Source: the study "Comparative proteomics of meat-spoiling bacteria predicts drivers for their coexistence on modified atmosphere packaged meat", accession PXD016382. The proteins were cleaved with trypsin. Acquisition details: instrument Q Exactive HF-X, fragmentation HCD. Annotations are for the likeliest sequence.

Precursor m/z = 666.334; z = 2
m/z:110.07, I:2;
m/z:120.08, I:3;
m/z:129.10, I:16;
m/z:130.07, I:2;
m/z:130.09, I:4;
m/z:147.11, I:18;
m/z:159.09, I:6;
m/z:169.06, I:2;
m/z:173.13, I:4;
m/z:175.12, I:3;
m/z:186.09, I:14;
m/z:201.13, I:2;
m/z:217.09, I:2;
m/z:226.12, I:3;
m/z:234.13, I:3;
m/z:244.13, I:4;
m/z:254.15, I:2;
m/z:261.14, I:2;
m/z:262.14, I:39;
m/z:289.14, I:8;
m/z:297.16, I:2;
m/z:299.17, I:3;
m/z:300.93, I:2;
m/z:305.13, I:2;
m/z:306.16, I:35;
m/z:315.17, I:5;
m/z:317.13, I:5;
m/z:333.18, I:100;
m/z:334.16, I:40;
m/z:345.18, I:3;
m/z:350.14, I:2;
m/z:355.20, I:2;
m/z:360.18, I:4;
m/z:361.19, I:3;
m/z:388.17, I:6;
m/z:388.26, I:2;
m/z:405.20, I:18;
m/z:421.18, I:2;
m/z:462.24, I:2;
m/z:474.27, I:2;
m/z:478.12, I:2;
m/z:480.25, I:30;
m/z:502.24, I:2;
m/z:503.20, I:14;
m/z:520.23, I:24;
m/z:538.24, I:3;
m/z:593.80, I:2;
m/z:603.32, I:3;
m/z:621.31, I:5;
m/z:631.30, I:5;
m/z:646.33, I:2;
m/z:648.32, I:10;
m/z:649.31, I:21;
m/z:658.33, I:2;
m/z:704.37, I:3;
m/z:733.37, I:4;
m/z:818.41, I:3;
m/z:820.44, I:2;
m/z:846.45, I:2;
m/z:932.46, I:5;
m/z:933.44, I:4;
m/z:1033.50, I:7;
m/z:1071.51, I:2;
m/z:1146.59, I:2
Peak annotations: 175.12 -> y1 +R, 361.19 -> y3 +GE, 603.32 -> y5 +EL, 704.37 -> y6 +T, 818.41 -> y7 +N, 932.46 -> y8 +N, 1033.50 -> y9 +T, 1146.59 -> y10 +L, 186.09 -> b2 +AN, 299.17 -> b3 +L, 169.06 -> b2-NH3
Candidates:
1. ANLTNNTELGER	90%
Chemical formula: C53H90N18O22; Matched intensity: 9%; Backbone bonds with an ion: 8 of 11; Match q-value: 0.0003